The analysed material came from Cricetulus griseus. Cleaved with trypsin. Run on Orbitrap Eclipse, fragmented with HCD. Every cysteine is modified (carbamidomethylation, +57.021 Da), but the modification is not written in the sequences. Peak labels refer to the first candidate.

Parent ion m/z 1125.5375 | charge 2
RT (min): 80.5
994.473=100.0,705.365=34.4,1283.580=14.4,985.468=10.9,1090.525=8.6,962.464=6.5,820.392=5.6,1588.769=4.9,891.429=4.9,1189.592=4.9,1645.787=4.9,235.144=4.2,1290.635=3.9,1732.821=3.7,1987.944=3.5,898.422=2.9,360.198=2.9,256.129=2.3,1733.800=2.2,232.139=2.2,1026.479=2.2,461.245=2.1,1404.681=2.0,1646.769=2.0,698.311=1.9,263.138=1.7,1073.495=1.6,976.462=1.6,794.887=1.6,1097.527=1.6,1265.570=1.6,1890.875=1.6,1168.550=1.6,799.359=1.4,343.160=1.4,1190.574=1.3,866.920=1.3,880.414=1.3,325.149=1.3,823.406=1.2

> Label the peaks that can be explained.
- 232.139: y2 +GR
- 461.245: y5 +TGA
- 705.365: y7 +PF
- 820.392: y8 +D
- 891.429: y9 +A
- 962.464: y10 +A
- 1090.525: y11 +Q
- 1189.592: y12 +V
- 1290.635: y13 +T
- 1404.681: y14 +N
- 1588.769: y16 +PS
- 794.887: y16 2+
- 1645.787: y17 +G
- 1732.821: y18 +S
- 866.920: y18 2+
- 1987.944: y21 +PGT
- 994.473: y21 2+
- 263.138: b2 +YV
- 1890.875: b19
- 1073.495: y11-NH3
- 985.468: y21-H2O 2+
- 235.144: a2
- 256.129: internal PGT
- 343.160: internal PGTS

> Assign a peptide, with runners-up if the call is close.
YVPGTSGPSNTVQAADPFTGAGR - 99%

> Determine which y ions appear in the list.
y2, y5, y7, y8, y9, y10, y11, y12, y13, y14, y16, y17, y18 and y21.

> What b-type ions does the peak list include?
b2 and b19.

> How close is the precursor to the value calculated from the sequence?
By calculation the m/z is 1125.5429, which means an error of -4.8 ppm.

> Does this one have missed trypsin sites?
No missed sites.